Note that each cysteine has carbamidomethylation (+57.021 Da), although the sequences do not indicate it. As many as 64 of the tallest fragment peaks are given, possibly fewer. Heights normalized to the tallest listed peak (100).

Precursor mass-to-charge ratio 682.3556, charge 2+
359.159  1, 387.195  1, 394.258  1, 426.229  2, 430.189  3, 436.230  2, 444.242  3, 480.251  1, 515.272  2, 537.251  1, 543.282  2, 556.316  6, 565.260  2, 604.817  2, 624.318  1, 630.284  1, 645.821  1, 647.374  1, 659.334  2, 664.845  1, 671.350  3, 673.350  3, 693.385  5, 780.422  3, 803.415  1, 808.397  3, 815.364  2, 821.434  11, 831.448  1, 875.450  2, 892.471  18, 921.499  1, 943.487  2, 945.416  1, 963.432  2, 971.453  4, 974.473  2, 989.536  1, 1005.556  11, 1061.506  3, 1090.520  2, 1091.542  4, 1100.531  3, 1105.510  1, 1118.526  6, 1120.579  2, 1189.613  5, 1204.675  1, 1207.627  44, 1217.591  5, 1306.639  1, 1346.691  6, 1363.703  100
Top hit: GVSDLAQHYFVK
Estimated probability: 99%
Lower-ranked matches: -
Calculated mass: 1362.6932 Da; Error: +2.5 ppm; Intensity explained: 78%; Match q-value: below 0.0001; Neutral mass: 1362.697 Da
Peak labels: 359.159 -> b(4); 543.282 -> b(6); 556.316 -> y(4); 673.350 -> precursor-H2O²⁺; 693.385 -> y(5); 808.397 -> b(8); 821.434 -> y(6); 875.450 -> y(7)-NH3; 892.471 -> y(7); 971.453 -> b(9); 1005.556 -> y(8); 1100.531 -> b(10)-H2O; 1118.526 -> b(10); 1120.579 -> y(9); 1189.613 -> y(10)-H2O; 1207.627 -> y(10); 1217.591 -> b(11); 1363.703 -> precursor

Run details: Species of origin: Phytophthora nicotianae. Recorded for this sample: material: zoospore flagella membrane fraction; time: zoospore stage; medium: V8 liquid medium, then 2% water agar for 7 days, zoospores released in water; extract: membrane-enriched (Mem-PER), SDS-PAGE gel band in-gel tryptic digest. The protein sample was treated with trypsin for digestion. Which instrument? timsTOF Pro.